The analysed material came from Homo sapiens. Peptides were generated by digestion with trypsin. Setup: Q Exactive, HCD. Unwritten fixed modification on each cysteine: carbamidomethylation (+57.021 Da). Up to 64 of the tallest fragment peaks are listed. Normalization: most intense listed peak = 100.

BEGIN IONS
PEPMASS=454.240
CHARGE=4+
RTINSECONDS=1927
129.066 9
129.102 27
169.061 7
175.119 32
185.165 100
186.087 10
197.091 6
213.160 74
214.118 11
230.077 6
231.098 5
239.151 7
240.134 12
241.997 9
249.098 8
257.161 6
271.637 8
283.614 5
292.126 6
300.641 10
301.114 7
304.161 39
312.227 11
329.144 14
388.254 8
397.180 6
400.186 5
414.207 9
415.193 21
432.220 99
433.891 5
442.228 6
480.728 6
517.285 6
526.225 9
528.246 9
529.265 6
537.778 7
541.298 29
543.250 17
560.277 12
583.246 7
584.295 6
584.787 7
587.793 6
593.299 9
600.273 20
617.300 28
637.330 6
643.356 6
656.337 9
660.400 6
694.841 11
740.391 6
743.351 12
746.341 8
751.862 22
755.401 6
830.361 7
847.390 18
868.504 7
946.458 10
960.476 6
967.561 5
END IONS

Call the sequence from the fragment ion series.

The uncharged mass of the precursor at m/z 454.240 (4+) is 1812.931 Da.

y series | from C-terminus | start H2O + H+ (19.018):
y1 175.119: +156.101 = R
y2 304.161: +129.042 = E
y3 432.220: +128.059 = Q
y4 560.277: +128.057 = Q
y5 617.300: +57.023 = G
y6 746.341: +129.041 = E
y7 847.390: +101.049 = T
y8 946.458: +99.068 = V
MH+ minus the last y ion: 867.48 = residues left unassigned

Series: b; read from: N-terminus; start: a proton (1.007):
b2 213.160: +212.153 = a gap consistent with L/I + V
b3 312.227: +99.067 = V
b5 541.298: +229.071 = a gap consistent with D + N
b7 740.391: +199.093 = a gap consistent with A + Q
b9 967.561: +227.170 = a gap consistent with K + V

Joining the ladders at b 740.391 and y 946.458: 128.10 = K

Result: [212.153 Da]V[229.071 Da][199.093 Da]KVTEGQQER, incomplete where a mass is shown.

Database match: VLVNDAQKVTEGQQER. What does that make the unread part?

VL weighs 212.152, for the gap of 212.153.
ND weighs 229.070, for the gap of 229.071.
AQ weighs 199.096, for the gap of 199.093.
Total: 1812.933 Da calculated, 1812.931 Da from the precursor.

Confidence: 0.99
Peak assignments:
| m/z | ion |
|---|---|
| 175.119 | y1 |
| 185.165 | a2 |
| 186.087 | GQ internal |
| 213.160 | b2 |
| 214.118 | VN internal |
| 230.077 | ND internal |
| 231.098 | TE internal |
| 257.161 | QK internal |
| 271.637 | y4-H2O++ |
| 300.641 | y5-NH3++ |
| 301.114 | NDA internal |
| 304.161 | y2 |
| 312.227 | b3 |
| 329.144 | VND internal |
| 414.207 | y3-H2O |
| 415.193 | y3-NH3 |
| 432.220 | y3 |
| 442.228 | LVND internal |
| 529.265 | y9-NH3++ |
| 537.778 | y9++ |
| 541.298 | b5 |
| 543.250 | y4-NH3 |
| 560.277 | y4 |
| 593.299 | y10-NH3++ |
| 600.273 | y5-NH3 |
| 617.300 | y5 |
| 637.330 | y11++ |
| 694.841 | y12++ |
| 740.391 | b7 |
| 743.351 | y13-NH3++ |
| 746.341 | y6 |
| 751.862 | y13++ |
| 830.361 | y7-NH3 |
| 847.390 | y7 |
| 946.458 | y8 |
| 967.561 | b9 |